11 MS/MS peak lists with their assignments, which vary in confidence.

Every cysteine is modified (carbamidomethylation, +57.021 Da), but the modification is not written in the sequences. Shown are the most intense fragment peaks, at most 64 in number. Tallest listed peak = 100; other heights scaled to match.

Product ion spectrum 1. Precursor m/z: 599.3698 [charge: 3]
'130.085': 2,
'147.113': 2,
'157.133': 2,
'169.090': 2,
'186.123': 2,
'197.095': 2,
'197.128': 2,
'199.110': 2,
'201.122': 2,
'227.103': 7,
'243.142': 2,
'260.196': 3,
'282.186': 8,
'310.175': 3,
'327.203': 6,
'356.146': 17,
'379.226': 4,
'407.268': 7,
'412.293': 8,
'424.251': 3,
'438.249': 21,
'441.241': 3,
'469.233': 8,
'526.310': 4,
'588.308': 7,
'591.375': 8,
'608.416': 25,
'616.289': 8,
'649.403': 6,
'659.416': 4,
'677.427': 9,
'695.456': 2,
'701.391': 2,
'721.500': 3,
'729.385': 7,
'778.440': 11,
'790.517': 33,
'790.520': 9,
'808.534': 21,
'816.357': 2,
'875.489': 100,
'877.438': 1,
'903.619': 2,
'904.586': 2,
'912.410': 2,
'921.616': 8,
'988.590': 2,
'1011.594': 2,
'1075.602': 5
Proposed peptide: none found

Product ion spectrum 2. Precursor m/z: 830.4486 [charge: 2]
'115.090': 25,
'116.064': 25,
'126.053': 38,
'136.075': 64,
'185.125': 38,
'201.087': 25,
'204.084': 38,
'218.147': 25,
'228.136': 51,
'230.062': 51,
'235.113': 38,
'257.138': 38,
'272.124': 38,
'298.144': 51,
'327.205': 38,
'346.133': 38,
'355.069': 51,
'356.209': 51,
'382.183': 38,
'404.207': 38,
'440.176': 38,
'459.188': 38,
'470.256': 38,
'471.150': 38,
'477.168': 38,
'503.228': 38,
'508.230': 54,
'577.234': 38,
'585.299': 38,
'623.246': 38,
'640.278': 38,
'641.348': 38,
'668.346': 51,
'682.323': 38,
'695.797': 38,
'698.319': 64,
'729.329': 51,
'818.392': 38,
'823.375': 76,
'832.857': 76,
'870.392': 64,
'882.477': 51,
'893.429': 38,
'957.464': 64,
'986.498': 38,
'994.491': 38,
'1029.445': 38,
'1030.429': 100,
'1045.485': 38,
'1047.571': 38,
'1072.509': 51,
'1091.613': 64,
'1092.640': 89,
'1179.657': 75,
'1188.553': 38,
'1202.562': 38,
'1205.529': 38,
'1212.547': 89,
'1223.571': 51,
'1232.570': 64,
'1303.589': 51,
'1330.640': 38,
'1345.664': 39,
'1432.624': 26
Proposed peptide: no confident match

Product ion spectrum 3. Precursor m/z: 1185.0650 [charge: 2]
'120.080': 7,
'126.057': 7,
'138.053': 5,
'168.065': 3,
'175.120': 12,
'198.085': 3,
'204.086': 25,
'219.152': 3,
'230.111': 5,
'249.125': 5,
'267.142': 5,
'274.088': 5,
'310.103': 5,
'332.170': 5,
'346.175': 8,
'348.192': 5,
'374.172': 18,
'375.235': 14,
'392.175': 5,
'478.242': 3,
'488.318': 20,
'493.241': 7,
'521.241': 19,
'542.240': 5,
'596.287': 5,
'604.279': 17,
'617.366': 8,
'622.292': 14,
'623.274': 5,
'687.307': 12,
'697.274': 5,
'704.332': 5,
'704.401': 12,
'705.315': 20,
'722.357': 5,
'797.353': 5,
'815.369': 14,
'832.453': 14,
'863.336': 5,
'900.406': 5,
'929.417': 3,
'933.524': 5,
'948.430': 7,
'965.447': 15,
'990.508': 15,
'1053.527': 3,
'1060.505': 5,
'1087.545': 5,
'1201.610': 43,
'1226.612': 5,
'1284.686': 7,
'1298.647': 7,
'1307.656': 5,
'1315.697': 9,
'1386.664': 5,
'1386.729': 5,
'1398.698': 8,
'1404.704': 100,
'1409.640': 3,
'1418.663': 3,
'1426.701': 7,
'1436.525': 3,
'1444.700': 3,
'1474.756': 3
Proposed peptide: no confident match

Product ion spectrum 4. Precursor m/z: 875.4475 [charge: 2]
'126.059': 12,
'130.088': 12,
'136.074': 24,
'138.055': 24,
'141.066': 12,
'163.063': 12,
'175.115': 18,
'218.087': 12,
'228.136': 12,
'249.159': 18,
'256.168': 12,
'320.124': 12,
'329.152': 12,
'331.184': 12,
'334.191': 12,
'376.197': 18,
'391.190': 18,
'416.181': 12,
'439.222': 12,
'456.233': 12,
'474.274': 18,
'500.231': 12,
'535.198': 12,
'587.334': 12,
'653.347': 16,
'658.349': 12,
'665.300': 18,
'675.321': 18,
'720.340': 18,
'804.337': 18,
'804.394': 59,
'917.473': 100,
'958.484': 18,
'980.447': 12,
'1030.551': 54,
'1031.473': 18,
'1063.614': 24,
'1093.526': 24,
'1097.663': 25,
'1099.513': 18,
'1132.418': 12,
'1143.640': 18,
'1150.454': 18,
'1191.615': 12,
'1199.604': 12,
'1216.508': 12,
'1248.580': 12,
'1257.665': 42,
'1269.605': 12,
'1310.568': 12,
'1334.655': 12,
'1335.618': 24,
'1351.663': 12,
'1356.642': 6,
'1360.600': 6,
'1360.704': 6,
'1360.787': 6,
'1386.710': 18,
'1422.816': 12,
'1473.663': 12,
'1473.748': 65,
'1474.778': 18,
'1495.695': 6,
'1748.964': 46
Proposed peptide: YISENLIINTDELGR
Certainty: 0.90
Calculated monoisotopic mass: 1748.8945 Da
Precursor error: -8.0 ppm
Bonds covered: 8 of 14
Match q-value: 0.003
Explained peaks:
'126.059': 12 [?],
'130.088': 12 [?],
'136.074': 24 [immonium Y],
'138.055': 24 [?],
'141.066': 12 [?],
'163.063': 12 [?],
'175.115': 18 [?],
'218.087': 12 [?],
'228.136': 12 [?],
'249.159': 18 [a2],
'256.168': 12 [?],
'320.124': 12 [?],
'329.152': 12 [?],
'331.184': 12 [?],
'334.191': 12 [?],
'376.197': 18 [?],
'391.190': 18 [?],
'416.181': 12 [?],
'439.222': 12 [?],
'456.233': 12 [?],
'474.274': 18 [y4],
'500.231': 12 [?],
'535.198': 12 [?],
'587.334': 12 [?],
'653.347': 16 [?],
'658.349': 12 [?],
'665.300': 18 [?],
'675.321': 18 [?],
'720.340': 18 [?],
'804.337': 18 [?],
'804.394': 59 [y7],
'917.473': 100 [y8],
'958.484': 18 [?],
'980.447': 12 [?],
'1030.551': 54 [y9],
'1031.473': 18 [?],
'1063.614': 24 [?],
'1093.526': 24 [?],
'1097.663': 25 [?],
'1099.513': 18 [?],
'1132.418': 12 [?],
'1143.640': 18 [y10],
'1150.454': 18 [?],
'1191.615': 12 [?],
'1199.604': 12 [?],
'1216.508': 12 [?],
'1248.580': 12 [?],
'1257.665': 42 [y11],
'1269.605': 12 [?],
'1310.568': 12 [?],
'1334.655': 12 [?],
'1335.618': 24 [?],
'1351.663': 12 [?],
'1356.642': 6 [?],
'1360.600': 6 [?],
'1360.704': 6 [?],
'1360.787': 6 [?],
'1386.710': 18 [y12],
'1422.816': 12 [?],
'1473.663': 12 [?],
'1473.748': 65 [y13],
'1474.778': 18 [?],
'1495.695': 6 [?],
'1748.964': 46 [?]

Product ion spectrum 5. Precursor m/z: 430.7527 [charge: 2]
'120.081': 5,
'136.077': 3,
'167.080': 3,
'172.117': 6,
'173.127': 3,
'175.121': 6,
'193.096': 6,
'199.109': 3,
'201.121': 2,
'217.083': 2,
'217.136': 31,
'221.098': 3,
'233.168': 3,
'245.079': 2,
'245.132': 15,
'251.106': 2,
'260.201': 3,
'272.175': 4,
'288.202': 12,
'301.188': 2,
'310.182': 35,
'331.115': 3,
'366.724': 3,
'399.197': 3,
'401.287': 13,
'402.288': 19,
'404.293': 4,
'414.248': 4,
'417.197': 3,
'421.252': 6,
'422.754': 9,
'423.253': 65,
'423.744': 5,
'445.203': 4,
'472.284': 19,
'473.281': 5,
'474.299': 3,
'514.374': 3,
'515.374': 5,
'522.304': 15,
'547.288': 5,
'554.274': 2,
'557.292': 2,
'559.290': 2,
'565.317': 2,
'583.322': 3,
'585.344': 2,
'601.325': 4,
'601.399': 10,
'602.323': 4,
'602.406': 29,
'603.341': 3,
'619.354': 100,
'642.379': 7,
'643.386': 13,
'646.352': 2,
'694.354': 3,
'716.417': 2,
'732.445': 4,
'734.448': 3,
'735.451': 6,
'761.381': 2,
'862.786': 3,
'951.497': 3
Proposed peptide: unassigned

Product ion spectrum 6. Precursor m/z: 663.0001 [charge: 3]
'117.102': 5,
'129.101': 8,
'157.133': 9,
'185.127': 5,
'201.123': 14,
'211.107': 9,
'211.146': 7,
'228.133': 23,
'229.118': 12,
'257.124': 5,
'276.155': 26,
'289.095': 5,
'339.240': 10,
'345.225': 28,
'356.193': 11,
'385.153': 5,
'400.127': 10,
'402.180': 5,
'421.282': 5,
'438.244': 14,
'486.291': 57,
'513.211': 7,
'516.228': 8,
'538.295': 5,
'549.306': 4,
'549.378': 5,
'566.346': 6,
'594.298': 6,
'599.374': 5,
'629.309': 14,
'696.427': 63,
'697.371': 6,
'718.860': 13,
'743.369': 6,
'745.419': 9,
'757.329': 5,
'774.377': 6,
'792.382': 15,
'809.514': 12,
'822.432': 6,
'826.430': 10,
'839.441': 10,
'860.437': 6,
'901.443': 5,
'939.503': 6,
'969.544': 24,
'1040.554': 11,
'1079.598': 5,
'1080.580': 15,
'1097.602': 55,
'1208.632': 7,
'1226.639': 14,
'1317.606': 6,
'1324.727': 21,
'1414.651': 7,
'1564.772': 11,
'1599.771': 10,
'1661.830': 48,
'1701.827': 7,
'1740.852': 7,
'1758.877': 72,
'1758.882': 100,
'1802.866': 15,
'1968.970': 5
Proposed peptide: unknown

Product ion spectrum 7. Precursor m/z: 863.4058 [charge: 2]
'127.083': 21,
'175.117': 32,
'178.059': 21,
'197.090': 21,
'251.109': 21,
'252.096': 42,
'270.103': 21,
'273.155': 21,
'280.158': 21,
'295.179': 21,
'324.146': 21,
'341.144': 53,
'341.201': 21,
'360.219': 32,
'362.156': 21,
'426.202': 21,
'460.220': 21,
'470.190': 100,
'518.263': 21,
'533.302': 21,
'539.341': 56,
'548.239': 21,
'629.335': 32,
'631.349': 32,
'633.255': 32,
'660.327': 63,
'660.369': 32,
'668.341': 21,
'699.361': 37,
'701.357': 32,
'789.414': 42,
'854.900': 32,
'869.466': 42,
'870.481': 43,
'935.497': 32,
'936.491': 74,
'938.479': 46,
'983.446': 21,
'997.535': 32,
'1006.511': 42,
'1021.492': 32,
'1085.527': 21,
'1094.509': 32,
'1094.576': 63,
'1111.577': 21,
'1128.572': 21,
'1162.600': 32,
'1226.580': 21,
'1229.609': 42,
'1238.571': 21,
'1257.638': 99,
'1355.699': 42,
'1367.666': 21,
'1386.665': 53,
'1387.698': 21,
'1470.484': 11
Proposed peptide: no reliable match

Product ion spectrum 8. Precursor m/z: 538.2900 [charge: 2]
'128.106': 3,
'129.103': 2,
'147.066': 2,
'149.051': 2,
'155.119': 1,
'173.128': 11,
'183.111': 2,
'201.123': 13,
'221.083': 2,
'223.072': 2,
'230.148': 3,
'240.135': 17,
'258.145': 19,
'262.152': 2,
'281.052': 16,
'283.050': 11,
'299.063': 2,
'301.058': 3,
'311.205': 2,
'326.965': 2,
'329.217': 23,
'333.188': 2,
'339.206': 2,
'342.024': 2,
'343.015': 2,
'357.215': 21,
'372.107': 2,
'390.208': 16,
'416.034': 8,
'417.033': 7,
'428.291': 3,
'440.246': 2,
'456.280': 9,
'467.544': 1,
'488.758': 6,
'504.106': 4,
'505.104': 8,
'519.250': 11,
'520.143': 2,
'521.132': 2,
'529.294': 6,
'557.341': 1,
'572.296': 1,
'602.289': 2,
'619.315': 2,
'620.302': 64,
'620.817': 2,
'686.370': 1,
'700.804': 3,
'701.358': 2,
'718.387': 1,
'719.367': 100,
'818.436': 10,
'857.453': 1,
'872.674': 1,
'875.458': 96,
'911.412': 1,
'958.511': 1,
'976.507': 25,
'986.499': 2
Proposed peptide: EKVEEKASR
Certainty: 0.35
Explained peaks:
'128.106': 3 [?],
'129.103': 2 [?],
'147.066': 2 [?],
'149.051': 2 [?],
'155.119': 1 [?],
'173.128': 11 [?],
'183.111': 2 [?],
'201.123': 13 [?],
'221.083': 2 [?],
'223.072': 2 [?],
'230.148': 3 [a2],
'240.135': 17 [b2-18],
'258.145': 19 [b2],
'262.152': 2 [y2],
'281.052': 16 [?],
'283.050': 11 [?],
'299.063': 2 [?],
'301.058': 3 [?],
'311.205': 2 [?],
'326.965': 2 [?],
'329.217': 23 [a3],
'333.188': 2 [y3],
'339.206': 2 [b3-18],
'342.024': 2 [?],
'343.015': 2 [?],
'357.215': 21 [b3],
'372.107': 2 [?],
'390.208': 16 [?],
'416.034': 8 [?],
'417.033': 7 [?],
'428.291': 3 [?],
'440.246': 2 [?],
'456.280': 9 [?],
'467.544': 1 [?],
'488.758': 6 [?],
'504.106': 4 [?],
'505.104': 8 [?],
'519.250': 11 [?],
'520.143': 2 [?],
'521.132': 2 [?],
'529.294': 6 [?],
'557.341': 1 [?],
'572.296': 1 [?],
'602.289': 2 [?],
'619.315': 2 [?],
'620.302': 64 [?],
'620.817': 2 [?],
'686.370': 1 [?],
'700.804': 3 [?],
'701.358': 2 [y6-18],
'718.387': 1 [?],
'719.367': 100 [y6],
'818.436': 10 [y7],
'857.453': 1 [?],
'872.674': 1 [?],
'875.458': 96 [?],
'911.412': 1 [?],
'958.511': 1 [?],
'976.507': 25 [?],
'986.499': 2 [?]

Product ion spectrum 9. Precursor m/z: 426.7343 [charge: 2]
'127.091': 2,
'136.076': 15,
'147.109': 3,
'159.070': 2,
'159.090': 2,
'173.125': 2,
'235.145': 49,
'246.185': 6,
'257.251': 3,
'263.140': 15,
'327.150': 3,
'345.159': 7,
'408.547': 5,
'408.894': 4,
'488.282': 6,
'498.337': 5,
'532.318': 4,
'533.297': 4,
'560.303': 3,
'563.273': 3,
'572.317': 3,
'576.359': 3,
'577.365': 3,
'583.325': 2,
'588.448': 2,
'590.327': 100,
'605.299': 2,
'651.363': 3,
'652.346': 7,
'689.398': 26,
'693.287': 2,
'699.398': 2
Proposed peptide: YVGTWVK
Certainty: 0.25
Explained peaks:
'127.091': 2 [?],
'136.076': 15 [immonium Y],
'147.109': 3 [?],
'159.070': 2 [?],
'159.090': 2 [immonium W],
'173.125': 2 [?],
'235.145': 49 [a2],
'246.185': 6 [y2],
'257.251': 3 [?],
'263.140': 15 [b2],
'327.150': 3 [?],
'345.159': 7 [?],
'408.547': 5 [?],
'408.894': 4 [?],
'488.282': 6 [?],
'498.337': 5 [?],
'532.318': 4 [?],
'533.297': 4 [?],
'560.303': 3 [?],
'563.273': 3 [?],
'572.317': 3 [y5-18],
'576.359': 3 [?],
'577.365': 3 [?],
'583.325': 2 [?],
'588.448': 2 [?],
'590.327': 100 [y5],
'605.299': 2 [?],
'651.363': 3 [?],
'652.346': 7 [?],
'689.398': 26 [y6],
'693.287': 2 [?],
'699.398': 2 [?]

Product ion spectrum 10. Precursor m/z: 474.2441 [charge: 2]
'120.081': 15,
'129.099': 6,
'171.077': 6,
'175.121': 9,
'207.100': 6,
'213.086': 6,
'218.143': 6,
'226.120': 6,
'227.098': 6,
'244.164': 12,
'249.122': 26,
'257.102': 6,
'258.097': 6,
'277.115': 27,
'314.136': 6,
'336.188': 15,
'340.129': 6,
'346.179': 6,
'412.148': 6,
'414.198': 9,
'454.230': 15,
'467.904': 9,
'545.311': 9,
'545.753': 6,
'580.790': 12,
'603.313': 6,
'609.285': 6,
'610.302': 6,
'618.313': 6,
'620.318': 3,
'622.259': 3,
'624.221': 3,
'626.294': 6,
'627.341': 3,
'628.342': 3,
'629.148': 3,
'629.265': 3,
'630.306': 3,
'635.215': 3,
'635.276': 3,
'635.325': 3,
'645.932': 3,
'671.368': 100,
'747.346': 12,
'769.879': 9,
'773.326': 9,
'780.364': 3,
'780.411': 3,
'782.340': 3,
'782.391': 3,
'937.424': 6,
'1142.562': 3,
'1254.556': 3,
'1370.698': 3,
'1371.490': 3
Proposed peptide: none found

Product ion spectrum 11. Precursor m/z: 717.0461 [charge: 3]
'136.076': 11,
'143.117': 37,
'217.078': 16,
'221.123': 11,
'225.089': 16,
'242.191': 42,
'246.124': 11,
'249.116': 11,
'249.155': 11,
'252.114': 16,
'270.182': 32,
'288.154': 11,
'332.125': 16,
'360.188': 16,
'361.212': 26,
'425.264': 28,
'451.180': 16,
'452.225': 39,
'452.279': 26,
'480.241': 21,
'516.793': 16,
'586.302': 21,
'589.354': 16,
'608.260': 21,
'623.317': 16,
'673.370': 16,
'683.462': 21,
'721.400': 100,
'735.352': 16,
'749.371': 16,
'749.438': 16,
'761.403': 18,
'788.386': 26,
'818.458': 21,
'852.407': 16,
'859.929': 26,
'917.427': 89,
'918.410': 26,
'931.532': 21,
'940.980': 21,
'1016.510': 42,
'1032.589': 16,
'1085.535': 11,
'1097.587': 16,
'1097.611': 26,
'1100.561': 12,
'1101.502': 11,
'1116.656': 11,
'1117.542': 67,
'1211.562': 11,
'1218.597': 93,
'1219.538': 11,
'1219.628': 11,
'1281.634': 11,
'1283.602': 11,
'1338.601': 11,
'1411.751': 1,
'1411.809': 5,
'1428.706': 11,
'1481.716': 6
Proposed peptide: no reliable match

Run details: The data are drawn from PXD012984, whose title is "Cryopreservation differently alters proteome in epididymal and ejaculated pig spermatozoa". The sample analysed here came from Sus scrofa domesticus. The sample: material: spermatozoa. Digested with trypsin. The instrument was TripleTOF 5600.